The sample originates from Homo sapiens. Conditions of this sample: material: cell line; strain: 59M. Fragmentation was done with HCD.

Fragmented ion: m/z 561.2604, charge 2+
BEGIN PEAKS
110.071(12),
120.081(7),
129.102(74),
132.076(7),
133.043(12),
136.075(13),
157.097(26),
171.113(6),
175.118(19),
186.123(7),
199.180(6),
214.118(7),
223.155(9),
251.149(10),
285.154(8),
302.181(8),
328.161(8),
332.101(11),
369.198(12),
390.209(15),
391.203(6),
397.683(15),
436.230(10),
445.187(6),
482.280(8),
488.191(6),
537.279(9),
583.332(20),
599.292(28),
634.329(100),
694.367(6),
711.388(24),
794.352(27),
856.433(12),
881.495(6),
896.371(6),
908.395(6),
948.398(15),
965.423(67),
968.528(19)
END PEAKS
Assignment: [+43.0058]-IGNC[+57.0215]PFSQR
ID confidence: 0.99
Matched intensity: 64%
Residues whose order the peaks leave open: S7-Q8
Identified fragments:
175.118 → y1
390.209 → y3
537.279 → y4
634.329 → y5
794.352 → y6
397.683 → y6^2
908.395 → y7
965.423 → y8
157.097 → b1
214.118 → b2
328.161 → b3
488.191 → b4
948.398 → y8-NH3
129.102 → a1
186.123 → a2
332.101 → int(GNC[+57.0215])
120.081 → immonium F
133.043 → immonium C(cam)